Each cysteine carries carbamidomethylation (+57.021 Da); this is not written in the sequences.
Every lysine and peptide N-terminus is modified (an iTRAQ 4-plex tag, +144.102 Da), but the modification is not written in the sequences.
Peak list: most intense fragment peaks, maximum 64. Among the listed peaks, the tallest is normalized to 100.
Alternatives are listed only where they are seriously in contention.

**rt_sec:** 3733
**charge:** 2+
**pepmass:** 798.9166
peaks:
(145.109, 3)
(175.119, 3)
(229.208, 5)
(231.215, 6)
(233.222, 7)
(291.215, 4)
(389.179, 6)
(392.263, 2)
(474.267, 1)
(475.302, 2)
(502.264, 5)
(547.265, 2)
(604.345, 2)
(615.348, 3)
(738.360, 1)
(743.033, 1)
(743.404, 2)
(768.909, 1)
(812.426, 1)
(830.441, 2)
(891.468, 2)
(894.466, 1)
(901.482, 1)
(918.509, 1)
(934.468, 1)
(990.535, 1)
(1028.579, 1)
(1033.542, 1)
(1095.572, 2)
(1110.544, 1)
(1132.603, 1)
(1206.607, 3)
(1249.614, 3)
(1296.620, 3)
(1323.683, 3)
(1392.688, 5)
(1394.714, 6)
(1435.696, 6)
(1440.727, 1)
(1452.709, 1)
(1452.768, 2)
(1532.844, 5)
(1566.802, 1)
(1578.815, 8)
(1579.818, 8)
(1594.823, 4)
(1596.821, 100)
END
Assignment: EDLLQSVEM(ox)TK (very likely, 90%)
PTMs: oxidation on M9 | Elemental formula: C62[13C]6H117N15[15N]2O24S | Explained intensity: 14% | Species: Neisseria gonorrhoeae | Order not shown by the fragments: E1-D2, V7-M9
What each peak is: [(291.22, "y1"), (392.26, "y2"), (389.18, "b2"), (502.26, "b3"), (615.35, "b4"), (743.40, "b5"), (830.44, "b6"), (475.30, "y3-64"), (604.35, "y4-64"), (918.51, "y7-64"), (812.43, "b6-18"), (474.27, "a3"), (145.11, "intact tag")]

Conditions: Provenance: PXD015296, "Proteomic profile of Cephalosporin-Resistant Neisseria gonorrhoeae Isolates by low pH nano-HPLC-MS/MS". Organism(s): Neisseria gonorrhoeae. Sample conditions: material: cells; medium: GC agar; time: 20 h growth; extract: whole-cell lysate, tryptic peptides; itraq channels: reference strain ATCC 49226 (114) and three cephalosporin-resistant clinical isolates (115, 116, 117). The digesting enzyme was trypsin. Data acquired on Q Exactive.